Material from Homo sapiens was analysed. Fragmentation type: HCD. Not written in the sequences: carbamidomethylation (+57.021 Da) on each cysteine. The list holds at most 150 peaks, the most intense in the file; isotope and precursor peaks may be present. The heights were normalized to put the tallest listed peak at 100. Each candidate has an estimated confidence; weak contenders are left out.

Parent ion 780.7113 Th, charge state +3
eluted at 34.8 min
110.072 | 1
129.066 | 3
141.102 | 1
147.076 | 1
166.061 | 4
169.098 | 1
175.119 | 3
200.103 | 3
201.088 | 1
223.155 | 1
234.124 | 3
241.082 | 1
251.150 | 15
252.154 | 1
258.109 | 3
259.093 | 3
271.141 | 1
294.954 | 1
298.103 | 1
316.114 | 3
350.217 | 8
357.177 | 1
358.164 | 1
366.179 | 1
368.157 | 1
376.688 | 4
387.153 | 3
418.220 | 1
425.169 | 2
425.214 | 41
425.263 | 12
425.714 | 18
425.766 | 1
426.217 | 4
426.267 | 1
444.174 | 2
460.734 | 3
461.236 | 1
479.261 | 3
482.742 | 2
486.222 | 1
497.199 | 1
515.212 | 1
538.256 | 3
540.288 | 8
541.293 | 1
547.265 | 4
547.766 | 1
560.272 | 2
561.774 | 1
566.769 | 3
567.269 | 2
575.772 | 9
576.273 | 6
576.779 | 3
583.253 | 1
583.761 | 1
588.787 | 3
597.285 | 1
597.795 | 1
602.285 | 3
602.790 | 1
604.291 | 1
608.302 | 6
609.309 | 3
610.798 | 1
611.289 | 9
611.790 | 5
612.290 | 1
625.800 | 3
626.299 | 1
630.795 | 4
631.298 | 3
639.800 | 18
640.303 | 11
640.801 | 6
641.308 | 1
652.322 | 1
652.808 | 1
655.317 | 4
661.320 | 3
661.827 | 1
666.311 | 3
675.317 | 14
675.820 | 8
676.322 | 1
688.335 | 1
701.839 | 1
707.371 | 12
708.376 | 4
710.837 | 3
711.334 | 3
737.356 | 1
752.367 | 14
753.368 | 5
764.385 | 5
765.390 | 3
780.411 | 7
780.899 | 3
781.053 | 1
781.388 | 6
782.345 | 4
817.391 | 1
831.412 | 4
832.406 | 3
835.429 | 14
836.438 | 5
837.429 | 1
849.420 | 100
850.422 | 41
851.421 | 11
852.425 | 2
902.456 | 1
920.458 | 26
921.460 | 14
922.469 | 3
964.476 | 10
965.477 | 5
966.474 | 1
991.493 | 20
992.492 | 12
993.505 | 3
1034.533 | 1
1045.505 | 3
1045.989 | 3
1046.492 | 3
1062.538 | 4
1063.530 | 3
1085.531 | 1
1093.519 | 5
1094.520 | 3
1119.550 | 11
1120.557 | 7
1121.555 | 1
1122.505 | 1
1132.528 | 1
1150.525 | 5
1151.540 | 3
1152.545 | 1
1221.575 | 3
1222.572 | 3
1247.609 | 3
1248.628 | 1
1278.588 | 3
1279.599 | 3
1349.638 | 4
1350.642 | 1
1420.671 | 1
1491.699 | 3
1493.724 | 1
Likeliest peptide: IHVEEVGAEEGAGAAAPPDDHLR [confident, 99%]
Modified residues: none
Explained intensity: 89%
Bonds covered: 20 of 22
Protein match: Protein FAM167A (FAM167A, Q96KS9)
Protein's organism: Homo sapiens
Order not shown by the fragments: I1-H2, H21-L22
Matched peaks:
ion	m/z
Imm-H	110.072
internal GA	129.066
internal AP-CO	141.102
internal AP	169.098
y1	175.119
internal AGA	200.103
internal AE	201.088
a2	223.155
internal EE-H2O	241.082
b2	251.150
b2 iso1	252.154
internal GAE	258.109
internal EE	259.093
internal AGAA	271.141
internal EEG-H2O	298.103
internal EEG	316.114
b3	350.217
internal EVGA	357.177
internal HVE	366.179
y6++	376.688
internal GAEE	387.153
b8++	418.220
internal PPDD	425.169
y7++	425.214
y3	425.263
y7++ iso1	425.714
y7++ iso2	426.217
y8++	460.734
y8++ iso1	461.236
b4	479.261
b9++	482.742
b10-H2O++	538.256
y4	540.288
y4 iso1	541.293
b10++	547.265
b10++ iso1	547.766
y11++	560.272
b11-H2O++	566.769
b11-H2O++ iso1	567.269
b11++	575.772
b11++ iso1	576.273
b11++ iso2	576.779
b12-H2O++	602.285
b12-H2O++ iso1	602.790
b5	608.302
b5 iso1	609.309
b12++	611.289
b12++ iso1	611.790
b12++ iso2	612.290
b13-H2O++	630.795
b13-H2O++ iso1	631.298
b13++	639.800
b13++ iso1	640.303
b13++ iso2	640.801
b13++ iso3	641.308
y5	655.317
b14-H2O++	666.311
b14++	675.317
b14++ iso1	675.820
b14++ iso2	676.322
b15-H2O++	701.839
b6	707.371
b6 iso1	708.376
b15++	710.837
b15++ iso1	711.334
b16-H2O++	737.356
y6	752.367
y6 iso1	753.368
b7	764.385
b7 iso1	765.390
y17++	817.391
y7-H2O	831.412
b8	835.429
b8 iso1	836.438
y7	849.420
y7 iso1	850.422
y7 iso2	851.421
y7 iso3	852.425
y8-H2O	902.456
y8	920.458
y8 iso1	921.460
y8 iso2	922.469
b9	964.476
b9 iso1	965.477
b9 iso2	966.474
y9	991.493
y9 iso1	992.492
y21++	1045.505
y10	1062.538
b10	1093.519
b10 iso1	1094.520
y11	1119.550
y11 iso1	1120.557
y11 iso2	1121.555
b11-H2O	1132.528
b11	1150.525
b12	1221.575
b12 iso1	1222.572
y13	1247.609
b13	1278.588
b13 iso1	1279.599
b14	1349.638
b14 iso1	1350.642
b15	1420.671
b16	1491.699